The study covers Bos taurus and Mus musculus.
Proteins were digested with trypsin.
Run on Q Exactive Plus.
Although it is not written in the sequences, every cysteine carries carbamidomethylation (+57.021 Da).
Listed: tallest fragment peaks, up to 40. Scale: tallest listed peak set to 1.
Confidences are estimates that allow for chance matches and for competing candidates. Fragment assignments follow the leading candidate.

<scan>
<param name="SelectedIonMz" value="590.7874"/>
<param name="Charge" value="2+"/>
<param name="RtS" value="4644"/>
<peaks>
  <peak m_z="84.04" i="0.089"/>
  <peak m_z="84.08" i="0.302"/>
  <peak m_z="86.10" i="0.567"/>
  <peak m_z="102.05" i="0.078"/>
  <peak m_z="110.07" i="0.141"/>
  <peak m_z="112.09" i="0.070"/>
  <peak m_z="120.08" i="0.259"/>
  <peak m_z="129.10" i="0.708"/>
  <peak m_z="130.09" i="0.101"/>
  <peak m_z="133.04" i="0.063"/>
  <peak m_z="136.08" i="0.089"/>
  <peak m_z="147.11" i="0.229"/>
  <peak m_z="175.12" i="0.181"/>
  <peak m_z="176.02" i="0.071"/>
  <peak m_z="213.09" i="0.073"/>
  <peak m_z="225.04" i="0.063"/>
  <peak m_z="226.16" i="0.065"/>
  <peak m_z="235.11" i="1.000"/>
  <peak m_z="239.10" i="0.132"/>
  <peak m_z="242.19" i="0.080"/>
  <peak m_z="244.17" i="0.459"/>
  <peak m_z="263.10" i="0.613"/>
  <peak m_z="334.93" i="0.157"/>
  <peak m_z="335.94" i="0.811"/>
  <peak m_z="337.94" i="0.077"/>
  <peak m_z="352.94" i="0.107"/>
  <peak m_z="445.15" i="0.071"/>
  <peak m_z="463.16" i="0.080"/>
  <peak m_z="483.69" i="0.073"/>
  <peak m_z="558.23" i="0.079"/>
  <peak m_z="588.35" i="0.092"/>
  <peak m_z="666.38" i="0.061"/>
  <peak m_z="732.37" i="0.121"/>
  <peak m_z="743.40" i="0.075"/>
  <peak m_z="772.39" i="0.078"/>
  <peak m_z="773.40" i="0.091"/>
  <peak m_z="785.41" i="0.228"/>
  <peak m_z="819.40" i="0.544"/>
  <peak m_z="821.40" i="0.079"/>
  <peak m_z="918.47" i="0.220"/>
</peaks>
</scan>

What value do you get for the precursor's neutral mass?
The neutral mass is 1179.560 Da, from (m/z − 1.00728) × 2.

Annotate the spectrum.
| m/z | ion |
|---|---|
| 147.11 | y1 +K |
| 244.17 | y2 +P |
| 732.37 | y6 |
| 819.40 | y7 +S |
| 918.47 | y8 +V |
| 263.10 | b2 +DF |
| 129.10 | y1-H2O |
| 130.09 | y1-NH3 |
| 226.16 | y2-H2O |
| 235.11 | a2 |
| 463.16 | internal SCNT |
| 84.08 | imm. K-NH3 |
| 86.10 | imm. L/I |
| 120.08 | imm. F |
| 133.04 | imm. C(cam) |

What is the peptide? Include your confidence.
  DFVSCNTLPK (secure)

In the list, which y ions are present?
y1, y2, y6, y7 and y8.